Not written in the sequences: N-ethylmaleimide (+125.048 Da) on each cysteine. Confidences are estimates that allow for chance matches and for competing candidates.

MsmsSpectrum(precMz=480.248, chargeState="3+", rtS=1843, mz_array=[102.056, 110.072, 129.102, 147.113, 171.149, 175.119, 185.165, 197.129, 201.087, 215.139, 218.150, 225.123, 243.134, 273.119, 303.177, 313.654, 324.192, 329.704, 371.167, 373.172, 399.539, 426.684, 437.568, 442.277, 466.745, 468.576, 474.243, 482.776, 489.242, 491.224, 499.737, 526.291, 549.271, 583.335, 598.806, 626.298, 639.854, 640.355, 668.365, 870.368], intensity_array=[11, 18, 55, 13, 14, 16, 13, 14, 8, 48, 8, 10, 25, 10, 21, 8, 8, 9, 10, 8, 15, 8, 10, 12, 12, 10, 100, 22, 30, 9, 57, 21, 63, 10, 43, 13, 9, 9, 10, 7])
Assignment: ELVVKEDHGEQR (prob. 0.99)
Modifications: none
Matched intensity: 68%
Bond coverage: 9 of 11
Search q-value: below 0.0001
Precursor neutral mass: 1437.722 Da
Order not shown by the fragments: E1-L2, G9-E10
Marked peaks:
| m/z | ion |
|---|---|
| 474.243 | prec-H2O³⁺ |
| 549.271 | y9²⁺ |
| 499.737 | y8²⁺ |
| 215.139 | a2 |
| 598.806 | y10²⁺ |
| 489.242 | y4 |
| 243.134 | b2 |
| 303.177 | y2 |
| 110.072 | immonium H |
| 175.119 | y1 |
| 399.539 | y10³⁺ |
| 626.298 | y5 |
| 466.745 | b8-H2O²⁺ |
| 102.056 | a1 |
| 225.123 | b2-H2O |
| 371.167 | y6²⁺ |
| 491.224 | y8-NH3²⁺ |
| 324.192 | b3-H2O |
| 373.172 | int(KED) |
| 426.684 | y7-H2O²⁺ |
| 313.654 | y5²⁺ |
| 870.368 | y7 |

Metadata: This one is from Drosophila melanogaster. Sample conditions: strain: S2R+; material: cells; genotype: control knockdown (lacZ dsRNA). The peptides come from proteins digested with trypsin. The mass spectrometer used was Q Exactive Plus, with HCD as the fragmentation method.